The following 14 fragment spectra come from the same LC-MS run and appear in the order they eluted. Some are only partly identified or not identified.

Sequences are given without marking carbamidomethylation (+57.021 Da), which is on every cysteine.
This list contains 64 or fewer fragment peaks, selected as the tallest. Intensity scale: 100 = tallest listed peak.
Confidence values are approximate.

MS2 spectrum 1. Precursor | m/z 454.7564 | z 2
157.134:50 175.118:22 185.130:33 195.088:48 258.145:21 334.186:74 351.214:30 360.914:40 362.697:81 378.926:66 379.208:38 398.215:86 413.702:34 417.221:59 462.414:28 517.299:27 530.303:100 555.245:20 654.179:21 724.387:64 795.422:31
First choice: LAGHIQNR [very strong, 99%]
Theoretical neutral mass: 907.4988 Da
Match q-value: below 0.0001
Protein: NADH-quinone oxidoreductase subunit H (nuoH, O67336)
Order taken from the database: Q6-N7
Annotation: 530.303: y4 | 398.215: y7++ | 362.697: y6++ | 334.186: y5++ | 724.387: y6 | 417.221: y3 | 157.134: a2 | 195.088: GH internal | 379.208: b4 | 185.130: b2 | 795.422: y7 | 351.214: a4 | 175.118: y1

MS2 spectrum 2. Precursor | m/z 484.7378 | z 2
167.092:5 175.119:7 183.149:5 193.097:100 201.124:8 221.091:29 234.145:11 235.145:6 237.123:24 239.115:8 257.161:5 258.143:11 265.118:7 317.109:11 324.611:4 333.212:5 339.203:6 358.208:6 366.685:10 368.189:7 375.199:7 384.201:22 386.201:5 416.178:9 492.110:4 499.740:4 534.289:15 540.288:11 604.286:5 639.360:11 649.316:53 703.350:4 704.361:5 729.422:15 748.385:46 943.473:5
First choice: GYVDSNVSK [very strong, 99%]
Theoretical neutral mass: 967.4611 Da
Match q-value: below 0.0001
Protein: Guanylate kinase-like domain-containing protein (aq_184, O66571)
Order taken from the database: G1-Y2, S5-N6, S8-K9
Annotation: 193.097: a2 | 649.316: y6 | 748.385: y7 | 221.091: b2 | 534.289: y5 | 317.109: DSN internal | 234.145: y2 | 416.178: VDSN internal | 333.212: y3

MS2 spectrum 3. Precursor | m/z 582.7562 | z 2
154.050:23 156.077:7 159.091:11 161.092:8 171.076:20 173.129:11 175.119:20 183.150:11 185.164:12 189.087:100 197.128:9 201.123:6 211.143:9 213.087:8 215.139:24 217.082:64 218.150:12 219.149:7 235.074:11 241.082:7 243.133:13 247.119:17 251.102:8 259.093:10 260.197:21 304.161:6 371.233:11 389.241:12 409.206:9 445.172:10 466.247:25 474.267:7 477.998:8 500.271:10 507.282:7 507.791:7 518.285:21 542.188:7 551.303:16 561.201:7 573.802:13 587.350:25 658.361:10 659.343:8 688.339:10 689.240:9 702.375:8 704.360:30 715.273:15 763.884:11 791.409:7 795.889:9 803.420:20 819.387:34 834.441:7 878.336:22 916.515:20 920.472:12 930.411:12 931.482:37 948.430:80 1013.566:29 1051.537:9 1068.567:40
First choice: SEEDWEEIK [very strong, 99%]
Theoretical neutral mass: 1163.4982 Da
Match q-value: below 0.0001
Protein: Reverse gyrase 1 (rgy1, O67037)
Order taken from the database: S1-E2, I8-K9
Annotation: 189.087: a2 | 948.430: y7 | 217.082: b2 | 819.387: y6 | 704.360: y5 | 518.285: y4 | 260.197: y2 | 389.241: y3 | 930.411: y7-H2O | 159.091: imm W | 445.172: WEE internal | 500.271: y4-H2O

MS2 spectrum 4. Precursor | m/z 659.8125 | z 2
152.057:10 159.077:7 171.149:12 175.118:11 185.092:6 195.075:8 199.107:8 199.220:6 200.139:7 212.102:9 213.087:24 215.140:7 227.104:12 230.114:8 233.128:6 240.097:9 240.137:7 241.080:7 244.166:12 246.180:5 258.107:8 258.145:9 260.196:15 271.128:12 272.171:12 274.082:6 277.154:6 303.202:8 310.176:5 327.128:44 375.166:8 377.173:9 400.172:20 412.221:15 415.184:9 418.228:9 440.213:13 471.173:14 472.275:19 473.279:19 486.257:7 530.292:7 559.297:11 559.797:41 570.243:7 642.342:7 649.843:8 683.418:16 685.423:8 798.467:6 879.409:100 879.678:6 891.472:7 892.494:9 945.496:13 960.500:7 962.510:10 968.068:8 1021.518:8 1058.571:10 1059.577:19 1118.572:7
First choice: DPNIPEDEVYK [strong, 90%]
Theoretical neutral mass: 1317.6089 Da
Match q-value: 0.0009
Protein: NADH dehydrogenase I chain L (nuoL2, O67027)
Order taken from the database: D1-P2, P5-V9, Y10-K11
Annotation: 879.409: y7 | 327.128: b3 | 213.087: b2 | 412.221: a4 | 471.173: PEDE internal | 440.213: b4 | 195.075: b2-H2O | 570.243: PEDEV internal | 185.092: a2 | 310.176: y2

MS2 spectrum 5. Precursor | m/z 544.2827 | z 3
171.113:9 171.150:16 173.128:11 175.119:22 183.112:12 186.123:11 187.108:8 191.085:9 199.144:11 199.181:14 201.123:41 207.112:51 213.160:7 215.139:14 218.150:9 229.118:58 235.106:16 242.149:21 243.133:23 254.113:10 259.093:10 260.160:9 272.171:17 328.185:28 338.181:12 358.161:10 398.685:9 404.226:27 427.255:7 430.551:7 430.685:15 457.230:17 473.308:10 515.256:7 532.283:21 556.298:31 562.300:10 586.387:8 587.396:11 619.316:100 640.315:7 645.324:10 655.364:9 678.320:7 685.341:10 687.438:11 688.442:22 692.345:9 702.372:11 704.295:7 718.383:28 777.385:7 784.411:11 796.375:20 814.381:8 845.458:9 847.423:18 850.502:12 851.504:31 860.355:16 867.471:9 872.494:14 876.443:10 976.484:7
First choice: VEVVEVEEVSQTQR [very strong, 99%]
Theoretical neutral mass: 1629.8210 Da
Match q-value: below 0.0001
Protein: Deoxyuridine 5'-triphosphate nucleotidohydrolase (dut, O66592)
Order taken from the database: V1-E2, T12-Q13
Annotation: 619.316: y5 | 229.118: b2 | 201.123: a2 | 556.298: b5 | 328.185: b3 | 718.383: y6 | 404.226: y3 | 175.119: y1 | 532.283: y4 | 847.423: y7 | 457.230: EVVE internal | 784.411: b7 | 358.161: EVE internal | 655.364: b6 | 427.255: b4 | 515.256: y4-NH3

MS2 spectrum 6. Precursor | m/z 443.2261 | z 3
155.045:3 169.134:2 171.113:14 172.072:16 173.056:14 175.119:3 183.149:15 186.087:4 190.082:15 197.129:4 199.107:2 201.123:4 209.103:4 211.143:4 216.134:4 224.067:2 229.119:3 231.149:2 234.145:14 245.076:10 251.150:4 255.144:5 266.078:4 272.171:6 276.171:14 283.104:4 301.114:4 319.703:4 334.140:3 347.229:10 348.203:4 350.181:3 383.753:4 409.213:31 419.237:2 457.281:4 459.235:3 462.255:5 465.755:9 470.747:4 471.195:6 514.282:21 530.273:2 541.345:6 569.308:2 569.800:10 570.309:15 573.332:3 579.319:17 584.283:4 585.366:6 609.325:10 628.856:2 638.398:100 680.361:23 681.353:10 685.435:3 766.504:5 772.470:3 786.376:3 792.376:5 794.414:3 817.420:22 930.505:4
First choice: DGQPLHAFDLSK [very strong, 99%]
Theoretical neutral mass: 1326.6568 Da
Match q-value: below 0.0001
Protein: Phenylalanine--tRNA ligase beta subunit (pheT, O67620)
Order taken from the database: D1-G2, S11-K12
Annotation: 409.213: y7++ | 680.361: y6 | 817.420: y7 | 514.282: y9++ | 173.056: b2 | 234.145: y2 | 347.229: y3 | 569.800: y10-NH3++ | 609.325: y5 | 465.755: y8++ | 471.195: HAFD internal | 462.255: y4 | 216.134: y2-H2O | 930.505: y8 | 348.203: PLH internal | 283.104: b3-H2O | 301.114: b3 | 155.045: b2-H2O | 334.140: AFD internal | 419.237: PLHA internal | 569.308: y10-H2O++

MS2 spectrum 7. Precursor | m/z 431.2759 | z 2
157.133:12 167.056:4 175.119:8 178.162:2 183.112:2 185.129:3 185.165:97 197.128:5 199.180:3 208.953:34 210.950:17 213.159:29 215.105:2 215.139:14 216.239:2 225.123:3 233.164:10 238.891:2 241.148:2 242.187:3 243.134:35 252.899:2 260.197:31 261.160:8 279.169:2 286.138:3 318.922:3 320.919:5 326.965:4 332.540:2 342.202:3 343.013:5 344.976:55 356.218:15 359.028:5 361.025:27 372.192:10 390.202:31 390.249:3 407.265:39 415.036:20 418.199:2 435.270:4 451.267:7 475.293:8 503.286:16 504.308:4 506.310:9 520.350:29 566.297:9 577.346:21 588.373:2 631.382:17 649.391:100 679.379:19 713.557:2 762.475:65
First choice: VLEIFLK [very strong, 99%]
Theoretical neutral mass: 860.5371 Da
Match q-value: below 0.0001
Protein: Sulfide-quinone reductase (sqr, O67931)
Order taken from the database: L6-K7
Annotation: 649.391: y5 | 185.165: a2 | 762.475: y6 | 407.265: y3 | 243.134: LE internal | 390.202: EIF internal | 260.197: y2 | 520.350: y4 | 213.159: b2 | 631.382: y5-H2O | 503.286: LEIF internal | 356.218: LEI internal | 215.139: LE-CO internal | 233.164: IF-CO internal | 372.192: EIF-H2O internal | 261.160: IF internal | 242.187: y2-H2O | 342.202: b3 | 225.123: LE-H2O internal

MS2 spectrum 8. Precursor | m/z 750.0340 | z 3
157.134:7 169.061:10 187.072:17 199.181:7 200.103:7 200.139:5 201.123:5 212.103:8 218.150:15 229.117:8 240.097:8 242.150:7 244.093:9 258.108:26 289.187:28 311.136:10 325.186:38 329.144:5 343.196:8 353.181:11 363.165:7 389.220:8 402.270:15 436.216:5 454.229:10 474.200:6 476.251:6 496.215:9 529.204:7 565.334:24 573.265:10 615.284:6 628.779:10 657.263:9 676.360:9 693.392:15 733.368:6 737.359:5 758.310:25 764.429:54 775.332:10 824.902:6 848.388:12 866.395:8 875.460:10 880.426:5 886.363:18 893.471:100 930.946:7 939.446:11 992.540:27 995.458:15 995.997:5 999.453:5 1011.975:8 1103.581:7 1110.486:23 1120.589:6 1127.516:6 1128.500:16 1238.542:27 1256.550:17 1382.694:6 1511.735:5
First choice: EGAITQHEFDQVEAQYLAAK [very strong, 99%]
Theoretical neutral mass: 2247.0808 Da
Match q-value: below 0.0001
Protein: Acriflavin resistance protein AcrE (acrE, O66917)
Order taken from the database: E1-G2, T5-Q6, F9-D10, A19-K20
Annotation: 893.471: y8 | 764.429: y7 | 325.186: ITQ-H2O internal | 289.187: y3 | 1238.542: b11-H2O | 992.540: y9 | 258.108: b3 | 565.334: y5 | 1110.486: b10-H2O | 1256.550: b11 | 187.072: b2 | 1128.500: b10 | 218.150: y2 | 995.458: b9-H2O | 693.392: y6 | 402.270: y4 | 848.388: b8-H2O | 353.181: b4-H2O | 939.446: y16++ | 875.460: y8-H2O | 311.136: EAQ-H2O internal | 628.779: b11++ | 454.229: b5-H2O | 169.061: b2-H2O | 496.215: TQHE internal | 676.360: y6-NH3 | 244.093: DQ internal | 343.196: ITQ internal | 229.117: VE internal | 240.097: b3-H2O | 866.395: b8 | 242.150: GAI internal | 1103.581: y10-NH3 | 200.103: AQ internal | 930.946: y16-NH3++ | 529.204: HEFD internal | 363.165: AQY internal | 824.902: y14++ | 1120.589: y10 | 476.251: AQYL internal | 1382.694: y12 | 329.144: EAQ internal | 737.359: b7 | 201.123: y2-NH3 | 200.139: y2-H2O | 995.997: y17++ | 1511.735: y13

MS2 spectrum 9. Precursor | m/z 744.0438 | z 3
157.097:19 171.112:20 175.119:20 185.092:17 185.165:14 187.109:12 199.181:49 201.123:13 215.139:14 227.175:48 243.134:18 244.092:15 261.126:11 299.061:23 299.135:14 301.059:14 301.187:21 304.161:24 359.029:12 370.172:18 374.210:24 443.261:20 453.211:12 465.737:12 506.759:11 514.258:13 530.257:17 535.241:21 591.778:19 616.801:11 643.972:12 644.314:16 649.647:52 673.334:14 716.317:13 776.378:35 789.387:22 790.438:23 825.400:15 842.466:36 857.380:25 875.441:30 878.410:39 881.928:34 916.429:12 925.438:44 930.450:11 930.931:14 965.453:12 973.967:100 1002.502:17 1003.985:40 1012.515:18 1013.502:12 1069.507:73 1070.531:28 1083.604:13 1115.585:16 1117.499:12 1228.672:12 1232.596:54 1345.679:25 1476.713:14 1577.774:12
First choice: LGIPSNATMLYGHVETLEER [very strong, 99%]
Theoretical neutral mass: 2229.1100 Da
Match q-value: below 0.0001
Protein: Aminodeoxyfutalosine synthase (mqnE, O66888)
Order taken from the database: L1-G2, N6-A7, E15-E18
Annotation: 973.967: y17++ | 1069.507: y9 | 1232.596: y10 | 649.647: y17+++ | 925.438: y16++ | 776.378: y6 | 881.928: y15++ | 875.441: y7 | 1345.679: y11 | 304.161: y2 | 789.387: y13++ | 175.119: y1 | 171.112: b2 | 370.172: PSNA internal | 1012.515: y8 | 299.135: PSN internal | 673.334: y11++ | 1476.713: y12 | 1577.774: y13 | 965.453: y17-NH3++ | 916.429: y16-H2O++ | 616.801: y10++ | 506.759: y8++

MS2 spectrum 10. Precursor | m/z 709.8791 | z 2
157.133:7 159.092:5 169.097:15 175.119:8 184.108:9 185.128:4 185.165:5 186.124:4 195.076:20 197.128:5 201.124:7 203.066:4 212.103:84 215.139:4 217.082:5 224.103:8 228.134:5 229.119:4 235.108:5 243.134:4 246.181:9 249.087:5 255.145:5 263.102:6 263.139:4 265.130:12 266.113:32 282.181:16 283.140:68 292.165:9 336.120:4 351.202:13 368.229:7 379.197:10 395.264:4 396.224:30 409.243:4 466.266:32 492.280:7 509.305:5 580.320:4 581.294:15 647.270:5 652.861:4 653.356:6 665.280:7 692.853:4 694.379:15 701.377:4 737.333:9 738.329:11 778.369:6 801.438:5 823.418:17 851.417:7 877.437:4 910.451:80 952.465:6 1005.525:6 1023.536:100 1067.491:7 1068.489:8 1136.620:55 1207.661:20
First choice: NPAILSEIDGYVK [very strong, 99%]
Theoretical neutral mass: 1417.7453 Da
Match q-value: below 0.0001
Protein: DNA-directed RNA polymerase subunit beta' (rpoC, O67763)
Order taken from the database: V12-K13
Annotation: 1023.536: y9 | 212.103: b2 | 910.451: y8 | 283.140: b3 | 1136.620: y10 | 266.113: b3-NH3 | 466.266: y4 | 396.224: b4 | 195.076: b2-NH3 | 1207.661: y11 | 823.418: y7 | 282.181: PAI internal | 694.379: y6 | 169.097: PA internal | 581.294: y5 | 265.130: b3-H2O | 379.197: b4-NH3 | 246.181: y2 | 184.108: a2 | 368.229: a4 | 492.280: b5-NH3 | 157.133: AI-CO internal | 201.124: LS internal | 1005.525: y9-H2O | 653.356: y12++ 13C | 255.145: a3 | 509.305: b5 | 217.082: SE internal | 652.861: y12++ | 229.119: ID internal | 243.134: EI internal | 395.264: PAIL internal | 215.139: EI-CO internal | 336.120: DGY internal | 409.243: y3 | 185.128: AI internal | 263.139: YV internal

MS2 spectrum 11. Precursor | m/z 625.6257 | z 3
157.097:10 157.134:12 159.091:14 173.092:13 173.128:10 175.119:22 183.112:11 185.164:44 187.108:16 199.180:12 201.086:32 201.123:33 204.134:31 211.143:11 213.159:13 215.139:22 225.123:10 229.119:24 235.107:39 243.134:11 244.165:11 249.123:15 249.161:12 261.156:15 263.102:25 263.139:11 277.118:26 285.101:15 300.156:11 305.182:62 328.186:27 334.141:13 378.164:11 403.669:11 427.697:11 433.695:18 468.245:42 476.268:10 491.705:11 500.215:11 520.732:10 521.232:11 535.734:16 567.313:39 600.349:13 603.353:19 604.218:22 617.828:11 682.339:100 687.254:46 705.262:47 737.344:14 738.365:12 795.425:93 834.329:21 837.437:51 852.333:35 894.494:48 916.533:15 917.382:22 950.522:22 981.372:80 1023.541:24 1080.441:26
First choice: M(ox)HDGFTFEVLDVYTGK [very strong, 99%]
Theoretical neutral mass: 1873.8557 Da
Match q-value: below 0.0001
Protein: Fructose-1,6-bisphosphate aldolase/phosphatase (fbp, O67659)
Order taken from the database: M1-H2, D3-F5, G15-K16
Annotation: 682.339: y6 | 795.425: y7 | 981.372: b8 | 305.182: y3 | 894.494: y8 | 705.262: b6 | 687.254: b6-H2O | 185.164: VL-CO internal | 468.245: y4 | 567.313: y5 | 852.333: b7 | 201.123: EV-CO internal | 204.134: y2 | 328.186: VLD internal | 277.118: FE internal | 1080.441: b9 | 1023.541: y9 | 229.119: EV internal | 917.382: b8-CH4SO | 604.218: b5 | 834.329: b7-H2O | 187.108: y2-NH3 | 285.101: b2 | 249.123: FT internal | 213.159: VL internal | 263.139: VY internal | 378.164: TFE internal
Likely co-fragmented peptide: EAVIDFVLDTK (2+), giving 201.086: b2 | 300.156: b3 | 476.268: y4 | 837.437: y7 | 950.522: y8

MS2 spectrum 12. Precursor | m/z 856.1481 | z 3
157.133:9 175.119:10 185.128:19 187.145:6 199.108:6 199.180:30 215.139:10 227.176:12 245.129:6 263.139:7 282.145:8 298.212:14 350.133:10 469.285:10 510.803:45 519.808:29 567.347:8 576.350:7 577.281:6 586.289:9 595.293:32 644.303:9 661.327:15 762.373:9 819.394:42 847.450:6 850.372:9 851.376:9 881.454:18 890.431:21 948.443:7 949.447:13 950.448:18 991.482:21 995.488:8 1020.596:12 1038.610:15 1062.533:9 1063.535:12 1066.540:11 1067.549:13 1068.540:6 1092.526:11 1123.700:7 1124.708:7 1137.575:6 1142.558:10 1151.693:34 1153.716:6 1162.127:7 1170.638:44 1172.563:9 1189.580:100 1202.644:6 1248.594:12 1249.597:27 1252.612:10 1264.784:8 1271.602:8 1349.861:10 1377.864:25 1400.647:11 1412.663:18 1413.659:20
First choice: LIPFLNRPVITIPTTAGTGSEVNR [moderate, 80%]; LIPFLNRPVTIIPTTAGTGSEVNR [very weak, 10%]
Two adjacent residues could be the other way round.
Annotation under the best match: 1189.580: y12 | 1170.638: y22++ | 819.394: y8 | 595.293: y12++ | 199.180: a2 | 1377.864: b12 | 890.431: y9 | 991.482: y10 | 661.327: y6 | 227.176: b2 | 1092.526: y11 | 215.139: IT internal | 175.119: y1 | 1349.861: a12 | 762.373: y7 | 586.289: y5-H2O | 1172.563: y12-NH3 | 644.303: y6-NH3 | 1264.784: b11 | 1162.127: y22-NH3++ | 199.108: PT internal | 245.129: PF internal | 187.145: IT-CO internal

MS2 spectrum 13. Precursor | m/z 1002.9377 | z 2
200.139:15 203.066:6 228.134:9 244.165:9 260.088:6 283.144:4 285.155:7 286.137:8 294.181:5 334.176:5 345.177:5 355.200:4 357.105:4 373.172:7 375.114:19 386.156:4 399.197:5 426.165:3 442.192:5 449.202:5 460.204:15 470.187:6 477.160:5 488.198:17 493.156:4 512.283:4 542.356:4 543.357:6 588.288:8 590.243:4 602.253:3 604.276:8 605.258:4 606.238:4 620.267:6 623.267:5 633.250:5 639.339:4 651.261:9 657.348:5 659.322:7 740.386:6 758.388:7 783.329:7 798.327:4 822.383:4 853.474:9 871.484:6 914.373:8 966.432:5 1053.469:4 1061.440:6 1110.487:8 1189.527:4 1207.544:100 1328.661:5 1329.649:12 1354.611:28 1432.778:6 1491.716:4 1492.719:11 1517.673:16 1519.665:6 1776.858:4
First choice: DSDGLYFPGSGSYAYMFK [very strong, 98%]
Theoretical neutral mass: 2003.8611 Da
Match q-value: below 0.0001
Protein: Uncharacterized protein (aq_966, O67096)
Order taken from the database: D1-S2, D3-G4, G11-S12, Y15-M16, F17-K18
Annotation: 1207.544: y11 | 1354.611: y12 | 375.114: b4 | 488.198: b5 | 1517.673: y13 | 460.204: a5 | 651.261: b6 | 286.137: DGL internal | 604.276: y11++ | 1110.487: y10 | 588.288: y4 | 373.172: SDGL internal | 659.322: y5 | 260.088: SDG internal | 470.187: b5-H2O | 203.066: b2 | 966.432: y8 | 633.250: b6-H2O | 449.202: DGLY internal | 294.181: y2 | 334.176: GLY internal | 623.267: a6 | 798.327: b7 | 822.383: y6 | 1053.469: y9 | 1189.527: y11-H2O | 357.105: b4-H2O
Likely co-fragmented peptide: NIGNLYGSEFWTYTLPK (2+), giving 228.134: b2 | 244.165: y2 | 285.155: b3 | 399.197: b4 | 512.283: b5 | 1491.716: y12

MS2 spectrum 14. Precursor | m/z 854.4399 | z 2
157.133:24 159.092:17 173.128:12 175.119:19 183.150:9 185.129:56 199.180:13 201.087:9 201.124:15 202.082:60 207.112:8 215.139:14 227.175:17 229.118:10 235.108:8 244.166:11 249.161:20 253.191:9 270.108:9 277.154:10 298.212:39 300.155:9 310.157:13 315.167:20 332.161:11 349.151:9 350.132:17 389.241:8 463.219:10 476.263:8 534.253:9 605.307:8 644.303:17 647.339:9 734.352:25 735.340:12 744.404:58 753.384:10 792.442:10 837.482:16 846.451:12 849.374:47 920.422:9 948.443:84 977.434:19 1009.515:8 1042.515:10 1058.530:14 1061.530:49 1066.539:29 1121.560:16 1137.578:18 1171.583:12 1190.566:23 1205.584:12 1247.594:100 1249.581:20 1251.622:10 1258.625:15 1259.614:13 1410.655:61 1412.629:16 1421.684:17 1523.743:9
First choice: ALLYGEIVDEEVAMR [strong, 90%]
Theoretical neutral mass: 1706.8549 Da
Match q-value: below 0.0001
Protein: 2-oxoglutarate:ferredoxin oxidoreductase (aq_1166, O67228)
Order taken from the database: A1-L2, V12-M14
Annotation: 1247.594: y11 | 948.443: y8 | 1410.655: y12 | 185.129: b2 | 1061.530: y9 | 849.374: y7 | 298.212: b3 | 734.352: y6 | 157.133: a2 | 1190.566: y10 | 249.161: LY-CO internal | 175.119: y1 | 350.132: YGE internal | 227.175: LL internal | 201.124: EV-CO internal | 199.180: LL-CO internal | 277.154: LY internal | 463.219: LYGE internal | 229.118: EV internal | 1523.743: y13 | 647.339: b6 | 300.155: GEI internal | 605.307: y5 | 476.263: y4
Likely co-fragmented peptide: SNIYAISEYVYHYVDPEFVPR (3+), giving 202.082: b2 | 315.167: b3 | 744.404: y6 | 1121.560: y9 | 1258.625: y10 | 1421.684: y11

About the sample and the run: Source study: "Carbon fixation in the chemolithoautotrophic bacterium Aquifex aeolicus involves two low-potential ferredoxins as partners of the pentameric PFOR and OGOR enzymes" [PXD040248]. The sample was obtained from Aquifex aeolicus. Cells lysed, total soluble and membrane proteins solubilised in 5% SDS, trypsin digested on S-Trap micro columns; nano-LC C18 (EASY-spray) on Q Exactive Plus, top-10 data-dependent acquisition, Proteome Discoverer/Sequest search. Sample details: strain: VF5; material: cells; medium: SME mineral medium with thiosulfate under H2/CO2; time: late exponential phase; extract: total protein extract (5% SDS), S-Trap digestion. The peptides result from digestion with trypsin. How were the ions fragmented? By HCD.